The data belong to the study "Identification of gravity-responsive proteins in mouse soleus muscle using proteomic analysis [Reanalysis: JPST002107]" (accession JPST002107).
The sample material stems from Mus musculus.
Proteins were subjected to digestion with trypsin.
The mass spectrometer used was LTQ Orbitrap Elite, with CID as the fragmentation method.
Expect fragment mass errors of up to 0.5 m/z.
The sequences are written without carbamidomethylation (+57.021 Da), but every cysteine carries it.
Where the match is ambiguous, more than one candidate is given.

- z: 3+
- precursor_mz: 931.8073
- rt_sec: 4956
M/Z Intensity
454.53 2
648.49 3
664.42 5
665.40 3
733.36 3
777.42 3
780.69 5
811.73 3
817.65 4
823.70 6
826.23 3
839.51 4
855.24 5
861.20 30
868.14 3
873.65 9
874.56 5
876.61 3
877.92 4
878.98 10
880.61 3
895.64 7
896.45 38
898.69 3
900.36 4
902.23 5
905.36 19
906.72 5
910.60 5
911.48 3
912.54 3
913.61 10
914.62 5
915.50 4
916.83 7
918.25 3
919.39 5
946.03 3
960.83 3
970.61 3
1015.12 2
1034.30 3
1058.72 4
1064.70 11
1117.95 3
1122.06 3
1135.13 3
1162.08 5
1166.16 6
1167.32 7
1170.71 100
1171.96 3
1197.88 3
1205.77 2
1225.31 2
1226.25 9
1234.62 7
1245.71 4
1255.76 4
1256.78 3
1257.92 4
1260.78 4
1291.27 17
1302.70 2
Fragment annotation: 861.20 is y_23 3+ or y_15-NH3 2+, 873.65 is y_8, 874.56 is y_8 iso1, 913.61 is y_9-NH3, 914.62 is y_9-NH3 iso1, 1015.12 is y_18 2+, 1058.72 is y_10, 1064.70 is y_19 2+ or b_19-H2O 2+, 1122.06 is y_20 2+, 1170.71 is y_21 2+, 1205.77 is y_11, 1234.62 is y_22 2+, 1260.78 is b_23 2+, 1291.27 is y_23 2+
First choice: VILQPDVHPGN[Deamidated]CWAFQGPQGFAVVR (prob. 95%)
Formula: C128H189N35O34S
Theoretical neutral mass: 2792.3857 Da
Intensity explained: 46%
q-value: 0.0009
Neutral mass: 2792.400 Da